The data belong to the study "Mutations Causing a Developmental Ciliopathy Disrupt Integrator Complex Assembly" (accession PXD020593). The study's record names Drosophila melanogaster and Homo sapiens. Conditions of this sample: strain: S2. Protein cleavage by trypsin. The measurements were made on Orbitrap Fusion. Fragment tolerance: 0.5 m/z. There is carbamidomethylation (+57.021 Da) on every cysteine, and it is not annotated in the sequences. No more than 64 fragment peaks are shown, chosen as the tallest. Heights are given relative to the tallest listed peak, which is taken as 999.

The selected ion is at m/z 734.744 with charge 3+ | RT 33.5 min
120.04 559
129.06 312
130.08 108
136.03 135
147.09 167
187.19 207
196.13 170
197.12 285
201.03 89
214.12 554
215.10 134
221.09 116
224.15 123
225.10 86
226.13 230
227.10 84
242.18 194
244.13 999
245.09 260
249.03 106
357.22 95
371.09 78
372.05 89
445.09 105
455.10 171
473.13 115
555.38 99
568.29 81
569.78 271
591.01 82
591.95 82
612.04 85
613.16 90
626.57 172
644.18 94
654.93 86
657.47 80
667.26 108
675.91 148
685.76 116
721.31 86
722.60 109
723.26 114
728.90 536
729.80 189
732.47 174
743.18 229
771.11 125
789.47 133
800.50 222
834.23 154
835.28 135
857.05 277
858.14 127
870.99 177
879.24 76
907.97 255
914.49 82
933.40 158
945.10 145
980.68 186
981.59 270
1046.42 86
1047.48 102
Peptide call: QIFTIDLTSHLVLNYSIPK (near certain, 99%)
PTMs: none
Elemental formula: C103H164N24O29
Calculated monoisotopic mass: 2201.2096 Da
Intensity explained: 49%
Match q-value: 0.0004
Protein: Integrator complex subunit 2 (IntS2, Q9VX31)
Measured neutral mass: 2201.210 Da
Fragment annotation: 244.13 y2; 120.04 Imm-F; 214.12 a2; 728.90 parent-H2O+++; 129.06 y1-H2O; 857.05 y15++; 907.97 y16++; 226.13 y2-H2O; 743.18 y13++; 800.50 y14++; 242.18 b2; 147.09 y1; 933.40 y8; 136.03 Imm-Y; 224.15 b2-H2O; 473.13 b4-NH3; 357.22 y3; 1046.42 y9; 721.31 y6; 914.49 b8-H2O or b16-H2O++; 371.09 b3-H2O